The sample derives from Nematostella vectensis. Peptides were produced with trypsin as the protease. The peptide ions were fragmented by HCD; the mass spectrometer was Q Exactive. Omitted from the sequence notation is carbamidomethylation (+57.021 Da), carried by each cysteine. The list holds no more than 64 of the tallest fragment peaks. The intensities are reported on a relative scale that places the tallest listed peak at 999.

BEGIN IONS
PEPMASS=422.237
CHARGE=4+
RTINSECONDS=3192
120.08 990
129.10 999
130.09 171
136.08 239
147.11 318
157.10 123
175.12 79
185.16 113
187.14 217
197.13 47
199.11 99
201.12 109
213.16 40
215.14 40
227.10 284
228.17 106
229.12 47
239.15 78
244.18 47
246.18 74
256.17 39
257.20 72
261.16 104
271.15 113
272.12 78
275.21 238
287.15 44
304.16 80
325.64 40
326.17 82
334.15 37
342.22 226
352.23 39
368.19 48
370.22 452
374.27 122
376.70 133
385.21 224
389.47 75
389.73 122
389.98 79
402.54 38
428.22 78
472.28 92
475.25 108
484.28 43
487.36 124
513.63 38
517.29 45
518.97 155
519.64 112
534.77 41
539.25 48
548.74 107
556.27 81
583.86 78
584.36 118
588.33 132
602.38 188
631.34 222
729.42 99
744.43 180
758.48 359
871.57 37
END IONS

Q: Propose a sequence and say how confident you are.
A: MPSKDQQLGVDLVKK
Probability correct: 0.99

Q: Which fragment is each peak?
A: 129.10 y1-H2O; 130.09 y1-NH3; 147.11 y1; 244.18 y4^2; 257.20 y2-H2O; 272.12 internal GVD; 275.21 y2; 342.22 y6-H2O^2; 374.27 y3; 385.21 internal LGVD; 389.47 y14^4; 389.73 y14^4 13C; 389.98 y14^4 13C2; 428.22 internal PSKD; 487.36 y4; 518.97 y14^3; 556.27 internal PSKDQ; 602.38 y5; 729.42 y13^2; 758.48 y7; 871.57 y8